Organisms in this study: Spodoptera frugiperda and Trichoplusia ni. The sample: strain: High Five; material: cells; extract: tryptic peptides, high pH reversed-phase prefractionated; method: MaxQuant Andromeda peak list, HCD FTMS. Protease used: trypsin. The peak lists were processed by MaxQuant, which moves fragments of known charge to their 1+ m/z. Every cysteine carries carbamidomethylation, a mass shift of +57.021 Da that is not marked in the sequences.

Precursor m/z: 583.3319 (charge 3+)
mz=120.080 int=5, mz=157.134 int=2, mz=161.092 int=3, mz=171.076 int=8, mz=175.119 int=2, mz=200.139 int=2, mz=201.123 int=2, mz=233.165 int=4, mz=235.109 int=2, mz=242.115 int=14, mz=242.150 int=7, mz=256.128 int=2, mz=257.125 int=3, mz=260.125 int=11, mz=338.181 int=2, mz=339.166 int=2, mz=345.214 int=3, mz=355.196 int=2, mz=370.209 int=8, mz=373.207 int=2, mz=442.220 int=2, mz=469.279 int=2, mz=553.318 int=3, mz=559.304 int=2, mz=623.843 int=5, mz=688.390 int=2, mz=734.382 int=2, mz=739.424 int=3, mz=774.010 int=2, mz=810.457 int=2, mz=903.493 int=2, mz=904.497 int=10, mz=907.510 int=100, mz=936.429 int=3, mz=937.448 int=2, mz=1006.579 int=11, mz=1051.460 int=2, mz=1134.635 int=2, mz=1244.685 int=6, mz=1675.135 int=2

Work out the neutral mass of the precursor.
(m/z − 1.00728) × 3 = 1746.974 Da.

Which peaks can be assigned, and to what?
{"175.12": "y1", "553.32": "y4", "739.42": "y6", "370.21": "y6^2+", "810.46": "y7", "907.51": "y8", "1006.58": "y9", "1134.64": "y10", "688.39": "y12^2+", "260.13": "b3", "373.21": "b4", "559.30": "y10-NH3^2+", "1244.69": "y11-H2O", "171.08": "b2-H2O", "242.12": "b3-H2O", "355.20": "b4-H2O", "161.09": "a2", "345.21": "a4", "242.15": "int LQ", "256.13": "int PAS", "257.13": "int QQ", "469.28": "int LQQV"}

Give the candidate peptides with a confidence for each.
TSAILQQVPASVHQIR (99%)

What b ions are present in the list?
b3 and b4.

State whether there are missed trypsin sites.
No missed cleavages.

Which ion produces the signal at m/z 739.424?
Peak at m/z 739.424, assigned y6: the last 6 residues (SVHQIR), charge 1+.

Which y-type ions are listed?
y1, y4, y6, y7, y8, y9, y10 and y12.